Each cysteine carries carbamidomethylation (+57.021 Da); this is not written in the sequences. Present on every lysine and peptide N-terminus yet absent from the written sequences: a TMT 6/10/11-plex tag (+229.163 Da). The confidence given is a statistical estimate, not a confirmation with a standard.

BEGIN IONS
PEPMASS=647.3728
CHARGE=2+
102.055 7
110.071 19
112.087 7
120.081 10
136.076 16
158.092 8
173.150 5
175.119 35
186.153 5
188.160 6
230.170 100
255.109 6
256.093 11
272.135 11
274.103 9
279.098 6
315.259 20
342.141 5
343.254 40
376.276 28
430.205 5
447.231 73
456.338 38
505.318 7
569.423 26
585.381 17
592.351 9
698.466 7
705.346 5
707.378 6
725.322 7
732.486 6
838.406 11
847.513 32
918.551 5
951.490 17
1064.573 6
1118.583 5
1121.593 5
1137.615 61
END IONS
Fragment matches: immonium R-NH3 at 112.087, immonium Y at 136.076, y1-NH3 at 158.092, y1 at 175.119, whole tag at 230.170, int. DAS-H2O at 256.093, y2-NH3 at 272.135, int. DAS at 274.103, int. YD at 279.098, a1 at 315.259, b1 at 343.254, y4-NH3 at 430.205, y4 at 447.231, b2 at 456.338, b3 at 569.423, y6 at 725.322, b4 at 732.486, y7 at 838.406, b5 at 847.513, b6 at 918.551, y8 at 951.490
Proposed sequence: LLIYDASNR, 99%
Mods: only the fixed ones
Precursor mass error: +1.5 ppm
Intensity explained: 69%
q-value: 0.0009
Residues whose order the peaks leave open: S7-N8

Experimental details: Material from Homo sapiens was analysed. Digestion: trypsin. Instrument = Q Exactive HF-X. Fragment m/z values are singly charged equivalents where a charge could be assigned, and as recorded otherwise.